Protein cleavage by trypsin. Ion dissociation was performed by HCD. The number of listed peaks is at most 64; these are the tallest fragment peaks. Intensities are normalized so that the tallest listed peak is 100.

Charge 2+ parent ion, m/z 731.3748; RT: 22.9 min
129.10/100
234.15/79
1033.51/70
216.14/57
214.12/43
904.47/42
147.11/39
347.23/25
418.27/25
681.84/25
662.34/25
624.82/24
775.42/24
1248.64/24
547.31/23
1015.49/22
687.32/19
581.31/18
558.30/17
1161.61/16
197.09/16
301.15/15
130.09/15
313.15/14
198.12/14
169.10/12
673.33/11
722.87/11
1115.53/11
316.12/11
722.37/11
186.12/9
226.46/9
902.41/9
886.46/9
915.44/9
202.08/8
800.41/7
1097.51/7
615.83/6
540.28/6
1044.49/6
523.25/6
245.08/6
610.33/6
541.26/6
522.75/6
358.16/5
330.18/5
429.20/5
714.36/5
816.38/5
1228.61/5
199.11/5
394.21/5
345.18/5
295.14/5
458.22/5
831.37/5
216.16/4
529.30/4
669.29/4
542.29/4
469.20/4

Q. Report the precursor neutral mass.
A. The expression (m/z − 1.00728) × 2 evaluates to 1460.735 Da.

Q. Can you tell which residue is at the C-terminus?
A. That is lysine (K).

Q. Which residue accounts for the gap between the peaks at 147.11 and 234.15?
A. Subtraction gives 87.04, which matches the residue mass of serine (S) (87.03).

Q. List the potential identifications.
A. {"VNSKEELDEALSK": "99%"}

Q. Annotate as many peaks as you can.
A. 147.11: y1, 234.15: y2, 347.23: y3, 418.27: y4, 547.31: y5, 662.34: y6, 775.42: y7, 904.47: y8, 1033.51: y9, 1161.61: y10, 581.31: y10^2+, 1248.64: y11, 624.82: y11^2+, 681.84: y12^2+, 214.12: b2, 301.15: b3, 558.30: b5, 800.41: b7, 915.44: b8, 458.22: b8^2+, 1044.49: b9, 522.75: b9^2+, 1115.53: b10, 1228.61: b11, 129.10: y1-H2O, 130.09: y1-NH3, 216.14: y2-H2O, 529.30: y5-H2O, 886.46: y8-H2O, 1015.49: y9-H2O, 673.33: y12-NH3^2+, 197.09: b2-NH3, 540.28: b5-H2O, 541.26: b5-NH3, 1097.51: b10-H2O, 186.12: a2, 722.37: prec-H2O^2+, 722.87: prec-NH3^2+, 202.08: int(NS), 245.08: int(DE), 316.12: int(DEA), 330.18: int(NSK), 345.18: int(SKE), 358.16: int(ELD), 523.25: b9^2+ isotope

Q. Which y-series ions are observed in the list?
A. y1, y2, y3, y4, y5, y6, y7, y8, y9, y10, y11 and y12.